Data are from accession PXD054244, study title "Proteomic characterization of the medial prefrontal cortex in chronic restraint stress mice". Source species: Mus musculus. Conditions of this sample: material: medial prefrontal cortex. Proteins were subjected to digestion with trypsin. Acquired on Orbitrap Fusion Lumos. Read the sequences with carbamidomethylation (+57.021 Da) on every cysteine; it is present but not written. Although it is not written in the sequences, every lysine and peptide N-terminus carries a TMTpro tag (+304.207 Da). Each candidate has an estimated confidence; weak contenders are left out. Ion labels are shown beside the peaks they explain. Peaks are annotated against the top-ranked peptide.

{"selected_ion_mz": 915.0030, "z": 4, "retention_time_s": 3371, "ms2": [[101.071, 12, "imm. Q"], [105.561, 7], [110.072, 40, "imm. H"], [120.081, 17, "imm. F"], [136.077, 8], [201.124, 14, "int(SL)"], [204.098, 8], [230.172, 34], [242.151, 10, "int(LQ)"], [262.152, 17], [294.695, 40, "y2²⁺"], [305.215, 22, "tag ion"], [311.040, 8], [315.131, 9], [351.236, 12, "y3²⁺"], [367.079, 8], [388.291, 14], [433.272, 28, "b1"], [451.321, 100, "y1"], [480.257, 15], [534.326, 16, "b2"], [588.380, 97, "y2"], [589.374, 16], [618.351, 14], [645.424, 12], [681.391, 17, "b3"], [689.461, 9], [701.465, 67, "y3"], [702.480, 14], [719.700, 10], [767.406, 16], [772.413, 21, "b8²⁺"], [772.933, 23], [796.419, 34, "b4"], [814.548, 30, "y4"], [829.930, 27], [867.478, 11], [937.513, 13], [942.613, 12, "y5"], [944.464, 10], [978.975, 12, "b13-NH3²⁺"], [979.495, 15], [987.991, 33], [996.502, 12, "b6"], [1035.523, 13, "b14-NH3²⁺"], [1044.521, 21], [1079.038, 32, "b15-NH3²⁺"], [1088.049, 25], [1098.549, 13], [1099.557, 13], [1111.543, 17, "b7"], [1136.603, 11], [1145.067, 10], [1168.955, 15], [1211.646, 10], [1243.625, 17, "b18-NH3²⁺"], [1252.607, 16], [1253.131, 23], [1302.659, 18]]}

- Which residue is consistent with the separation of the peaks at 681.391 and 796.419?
  The spacing of 115.028 matches aspartate (D), whose residue mass is 115.027.

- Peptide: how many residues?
  It contains 25 residues.

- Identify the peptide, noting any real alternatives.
  QTFDEADKNGDGSLSISEVLQLLHK [highly likely]

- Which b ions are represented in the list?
  b1, b2, b3, b4, b6, b7 and b8.

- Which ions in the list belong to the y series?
  y1, y2, y3, y4 and y5.